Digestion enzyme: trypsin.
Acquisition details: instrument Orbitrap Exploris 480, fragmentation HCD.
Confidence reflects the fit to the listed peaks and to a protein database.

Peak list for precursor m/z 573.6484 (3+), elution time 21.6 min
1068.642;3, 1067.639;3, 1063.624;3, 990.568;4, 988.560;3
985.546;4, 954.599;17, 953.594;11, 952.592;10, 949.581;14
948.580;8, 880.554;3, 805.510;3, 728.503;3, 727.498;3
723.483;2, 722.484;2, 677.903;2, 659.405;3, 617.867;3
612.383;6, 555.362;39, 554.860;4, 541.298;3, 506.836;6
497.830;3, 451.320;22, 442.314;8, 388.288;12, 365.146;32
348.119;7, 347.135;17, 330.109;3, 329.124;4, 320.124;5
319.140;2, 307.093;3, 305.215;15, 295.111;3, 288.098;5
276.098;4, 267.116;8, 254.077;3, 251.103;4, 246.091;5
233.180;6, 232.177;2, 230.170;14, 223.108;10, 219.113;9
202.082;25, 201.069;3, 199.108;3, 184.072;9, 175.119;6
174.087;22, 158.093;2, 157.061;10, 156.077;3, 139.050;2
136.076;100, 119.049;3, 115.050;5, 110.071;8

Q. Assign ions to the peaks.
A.
- 136.076: immonium Y
- 174.087: a2
- 184.072: b2-H2O
- 202.082: b2
- 223.108: SY-CO internal
- 246.091: MN internal
- 251.103: SY internal
- 267.116: YM-CO internal
- 295.111: YM internal
- 305.215: tag ion
- 347.135: b3-H2O
- 348.119: b3-NH3
- 365.146: b3
- 442.314: y2²⁺
- 451.320: y1
- 497.830: y3-H2O²⁺
- 506.836: y3²⁺
- 555.362: y4²⁺
- 612.383: y5²⁺
- 659.405: PEK(tmtpro) internal
- 677.903: y6²⁺

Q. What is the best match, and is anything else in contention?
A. NSYMNPEK(tmtpro)K(tmtpro)
ID confidence: firm